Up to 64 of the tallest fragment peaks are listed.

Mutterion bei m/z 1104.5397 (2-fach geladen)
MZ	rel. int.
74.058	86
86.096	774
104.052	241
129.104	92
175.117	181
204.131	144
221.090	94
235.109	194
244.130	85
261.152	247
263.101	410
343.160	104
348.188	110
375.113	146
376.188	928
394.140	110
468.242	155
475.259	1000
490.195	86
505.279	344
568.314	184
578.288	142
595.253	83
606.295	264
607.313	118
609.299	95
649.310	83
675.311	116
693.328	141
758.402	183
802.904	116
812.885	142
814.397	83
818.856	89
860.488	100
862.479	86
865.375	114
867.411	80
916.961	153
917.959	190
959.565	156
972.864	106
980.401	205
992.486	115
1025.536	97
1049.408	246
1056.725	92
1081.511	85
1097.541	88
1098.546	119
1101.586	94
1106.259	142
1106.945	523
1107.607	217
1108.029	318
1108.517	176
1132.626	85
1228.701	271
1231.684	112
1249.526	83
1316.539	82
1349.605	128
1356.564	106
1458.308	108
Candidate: DFIVMSGDDPTAVELILMGGK
Assignment confidence: 99%
Molecular formula: C97H158N22O32S2; Precursor mass error: -9.3 ppm; Intensity explained: 55%; Cleavages seen: 12 of 20; Source protein: 4-hydroxy-tetrahydrodipicolinate synthase (dapA, Q88NH2); Position in protein: 183-203; Protein's organism: Pseudomonas putida; Stretches of unproven order: D1-F2, G7-D8, P10-A12, E14-I16, L17-M18, G20-K21
Explained peaks: 86.096 immonium L/I, 104.052 immonium M, 204.131 y2, 235.109 a2, 244.130 y3-17, 261.152 y3, 263.101 b2, 348.188 a3, 375.113 internal SGDD, 376.188 b3, 475.259 b4, 505.279 y5, 606.295 b5, 675.311 b6-18, 693.328 b6, 758.402 y15^2, 860.488 y8, 865.375 b8, 867.411 y17^2, 916.961 y18^2, 959.565 y9, 980.401 b9, 1228.701 y12, 1249.526 b12

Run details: Sample organism: Pseudomonas putida KT2440. Experimental condition: strain: KT2440; material: cell pellet; time: 10 hours. The proteins were cleaved with trypsin. Measurements were performed with 6550 iFunnel Q-TOF LC/MS as the instrument.